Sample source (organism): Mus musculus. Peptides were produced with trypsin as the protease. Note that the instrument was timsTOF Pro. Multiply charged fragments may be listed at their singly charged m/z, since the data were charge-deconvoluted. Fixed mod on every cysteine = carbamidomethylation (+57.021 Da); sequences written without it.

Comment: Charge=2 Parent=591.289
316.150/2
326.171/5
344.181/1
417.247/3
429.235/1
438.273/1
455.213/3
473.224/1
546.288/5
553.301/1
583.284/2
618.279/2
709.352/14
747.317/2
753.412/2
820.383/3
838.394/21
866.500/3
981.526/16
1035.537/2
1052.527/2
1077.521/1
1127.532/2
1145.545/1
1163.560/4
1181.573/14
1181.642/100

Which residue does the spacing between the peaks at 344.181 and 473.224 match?
Observed 129.043, residue mass 129.043, matched to glutamate (E).

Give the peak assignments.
[(417.25, "y3"), (546.29, "y4"), (709.35, "y5"), (838.39, "y6"), (1052.53, "y7"), (344.18, "b2"), (473.22, "b3"), (820.38, "y6-H2O"), (326.17, "b2-H2O"), (455.21, "b3-H2O"), (618.28, "b4-H2O"), (747.32, "b5-H2O"), (1181.57, "precursor")]

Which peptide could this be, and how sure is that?
#1 EK[hydroxyisobutyryl]EYEIER (confidence 90%)

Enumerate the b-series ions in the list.
b2 and b3.

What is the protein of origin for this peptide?
Desmoplakin (Dsp, E9Q557), residues 1178 to 1185.